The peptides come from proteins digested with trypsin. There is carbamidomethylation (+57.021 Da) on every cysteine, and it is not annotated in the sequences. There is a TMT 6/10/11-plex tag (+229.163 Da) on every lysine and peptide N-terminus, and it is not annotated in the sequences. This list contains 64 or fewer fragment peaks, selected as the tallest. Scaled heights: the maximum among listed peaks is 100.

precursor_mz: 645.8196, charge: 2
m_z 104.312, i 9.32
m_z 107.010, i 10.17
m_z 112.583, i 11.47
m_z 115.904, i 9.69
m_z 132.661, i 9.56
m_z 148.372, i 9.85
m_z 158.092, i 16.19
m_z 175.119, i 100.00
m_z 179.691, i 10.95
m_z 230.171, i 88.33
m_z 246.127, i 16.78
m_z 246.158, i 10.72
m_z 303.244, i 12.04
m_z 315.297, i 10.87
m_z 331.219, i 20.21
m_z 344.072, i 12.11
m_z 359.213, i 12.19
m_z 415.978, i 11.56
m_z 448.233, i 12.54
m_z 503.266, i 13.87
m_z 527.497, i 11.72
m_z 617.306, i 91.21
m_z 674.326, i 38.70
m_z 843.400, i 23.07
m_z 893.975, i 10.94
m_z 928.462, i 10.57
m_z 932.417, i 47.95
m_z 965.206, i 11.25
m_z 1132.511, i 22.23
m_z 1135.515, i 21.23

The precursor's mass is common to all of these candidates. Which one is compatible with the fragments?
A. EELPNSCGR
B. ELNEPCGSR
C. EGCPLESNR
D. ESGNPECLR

ESGNPECLR, option D. Compare the matched b and y ions: 3 for A, 3 for B, 3 for C and 8 for D.

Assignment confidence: high
Annotation: 158.092 is y1-NH3 | 175.119 is y1 | 230.171 is intact tag | 331.219 is a1 | 359.213 is b1 | 448.233 is y3 | 503.266 is b3 | 617.306 is b4 | 674.326 is y5 | 843.400 is b6 | 932.417 is y8